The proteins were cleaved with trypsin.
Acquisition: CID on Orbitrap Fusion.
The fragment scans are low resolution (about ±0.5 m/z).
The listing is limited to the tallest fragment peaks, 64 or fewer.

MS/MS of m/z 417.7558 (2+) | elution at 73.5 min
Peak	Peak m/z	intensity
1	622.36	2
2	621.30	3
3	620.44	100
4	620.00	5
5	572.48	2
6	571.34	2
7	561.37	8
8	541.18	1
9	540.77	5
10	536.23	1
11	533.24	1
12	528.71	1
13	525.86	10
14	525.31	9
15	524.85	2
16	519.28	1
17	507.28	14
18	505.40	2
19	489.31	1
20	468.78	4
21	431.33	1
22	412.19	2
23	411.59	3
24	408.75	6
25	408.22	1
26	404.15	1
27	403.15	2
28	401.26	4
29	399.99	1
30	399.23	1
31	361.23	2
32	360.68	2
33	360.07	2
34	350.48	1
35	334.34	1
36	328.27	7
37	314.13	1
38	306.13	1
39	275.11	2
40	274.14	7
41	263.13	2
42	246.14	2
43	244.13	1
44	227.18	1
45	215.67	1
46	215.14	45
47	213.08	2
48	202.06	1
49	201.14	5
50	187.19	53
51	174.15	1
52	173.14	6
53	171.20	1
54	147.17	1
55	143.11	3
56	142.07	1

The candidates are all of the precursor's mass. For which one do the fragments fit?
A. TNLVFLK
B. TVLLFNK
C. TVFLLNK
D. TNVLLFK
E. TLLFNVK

TLLFNVK, choice E. How many b and y ions match? 2 for A, 4 for B, 3 for C, 3 for D and 7 for E.

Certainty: 95%
Matched peaks:
ion	m/z
y4+	507.28
y5+	620.44
b2+	215.14
b3+	328.27
b5-H2O+	571.34
a2+	187.19
a5+	561.37
p-H2O++	408.75
y5+ M+1	621.30